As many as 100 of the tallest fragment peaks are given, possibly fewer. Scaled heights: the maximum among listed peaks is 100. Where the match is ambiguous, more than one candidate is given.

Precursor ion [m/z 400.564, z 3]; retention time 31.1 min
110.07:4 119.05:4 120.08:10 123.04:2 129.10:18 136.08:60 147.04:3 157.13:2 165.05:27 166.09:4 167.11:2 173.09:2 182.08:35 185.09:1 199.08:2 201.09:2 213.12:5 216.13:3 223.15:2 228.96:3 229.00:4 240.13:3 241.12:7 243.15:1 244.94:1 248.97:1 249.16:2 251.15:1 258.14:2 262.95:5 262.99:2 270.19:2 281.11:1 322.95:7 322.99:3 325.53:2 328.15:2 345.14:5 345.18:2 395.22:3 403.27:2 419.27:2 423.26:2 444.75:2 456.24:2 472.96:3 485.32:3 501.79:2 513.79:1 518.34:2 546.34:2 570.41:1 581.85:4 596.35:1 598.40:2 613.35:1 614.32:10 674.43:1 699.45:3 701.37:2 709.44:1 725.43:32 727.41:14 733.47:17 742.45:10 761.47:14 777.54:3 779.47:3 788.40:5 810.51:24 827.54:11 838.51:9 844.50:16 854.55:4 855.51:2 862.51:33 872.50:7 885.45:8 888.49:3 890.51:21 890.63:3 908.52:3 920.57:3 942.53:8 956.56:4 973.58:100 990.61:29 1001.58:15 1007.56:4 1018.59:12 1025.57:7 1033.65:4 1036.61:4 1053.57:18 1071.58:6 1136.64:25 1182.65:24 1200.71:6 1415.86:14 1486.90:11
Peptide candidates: {"KESKLRIYY": "99%"}
PTMs: none | Elemental formula: C56H90N14O15 | Calculated monoisotopic mass: 1198.6710 Da | Bonds covered: 8 of 8 | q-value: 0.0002 | From protein: Inositol 1,4,5-trisphosphate-gated calcium channel ITPR1 (ITPR1, Q14643) | Position in protein: 2229-2237
Peak labels: 136.08 -> immonium Y; 173.09 -> b3 2+; 182.08 -> y1; 240.13 -> b2-H2O; 241.12 -> b2-NH3; 258.14 -> b2; 328.15 -> b3-NH3; 345.14 -> y2; 345.18 -> b3; 419.27 -> b7-H2O 2+; 456.24 -> b4-NH3; 485.32 -> internal SKLR; 546.34 -> internal LRIY; 614.32 -> y4; 725.43 -> b6-NH3; 727.41 -> y5; 742.45 -> b6; 838.51 -> b7-NH3; 855.51 -> y6; 942.53 -> y7; 990.61 -> a8; 1001.58 -> b8-NH3; 1018.59 -> b8; 1053.57 -> y8-H2O; 1071.58 -> y8

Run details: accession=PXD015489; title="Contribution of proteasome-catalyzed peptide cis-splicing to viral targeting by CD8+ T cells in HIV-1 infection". The analysed material came from Homo sapiens. Was there a digestion step? No, the peptides were measured without protease treatment. Instrument: Orbitrap Fusion Lumos.